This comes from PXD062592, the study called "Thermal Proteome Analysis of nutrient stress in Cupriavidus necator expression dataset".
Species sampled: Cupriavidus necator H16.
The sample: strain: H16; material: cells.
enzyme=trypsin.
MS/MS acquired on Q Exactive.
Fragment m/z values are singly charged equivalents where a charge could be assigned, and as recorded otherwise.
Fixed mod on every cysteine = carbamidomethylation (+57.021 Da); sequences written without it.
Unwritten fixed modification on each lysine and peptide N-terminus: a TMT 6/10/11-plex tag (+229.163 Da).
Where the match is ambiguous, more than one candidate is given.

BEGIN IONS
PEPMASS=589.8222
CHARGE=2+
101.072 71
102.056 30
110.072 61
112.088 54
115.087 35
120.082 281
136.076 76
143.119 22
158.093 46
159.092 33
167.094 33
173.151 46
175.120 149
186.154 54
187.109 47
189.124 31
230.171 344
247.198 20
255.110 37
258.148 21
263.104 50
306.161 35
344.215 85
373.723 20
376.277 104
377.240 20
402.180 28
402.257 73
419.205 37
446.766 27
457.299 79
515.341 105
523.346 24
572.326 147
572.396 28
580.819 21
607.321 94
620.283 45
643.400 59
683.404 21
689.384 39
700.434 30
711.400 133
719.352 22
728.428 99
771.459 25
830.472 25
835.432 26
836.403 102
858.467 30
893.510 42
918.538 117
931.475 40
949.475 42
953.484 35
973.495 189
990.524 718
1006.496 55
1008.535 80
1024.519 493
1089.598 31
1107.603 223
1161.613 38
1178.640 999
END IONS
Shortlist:
- NLDRFDVA, probability 98%
Matched intensity: 55%
Cleavages seen: 6 of 7
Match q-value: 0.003
Precursor neutral mass: 1177.630 Da
Residues the ladder does not order: F5-D6
Assignments: 112.088 [immonium R-17], 120.082 [immonium F], 189.124 [y2], 230.171 [tag ion], 344.215 [b1], 419.205 [DRF internal], 457.299 [b2], 572.326 [b3], 580.819 [prec-18^2], 607.321 [y5], 700.434 [a4], 711.400 [b4-17], 728.428 [b4], 835.432 [y7], 858.467 [b5-17], 973.495 [b6-17], 990.524 [b6], 1089.598 [b7], 1178.640 [prec]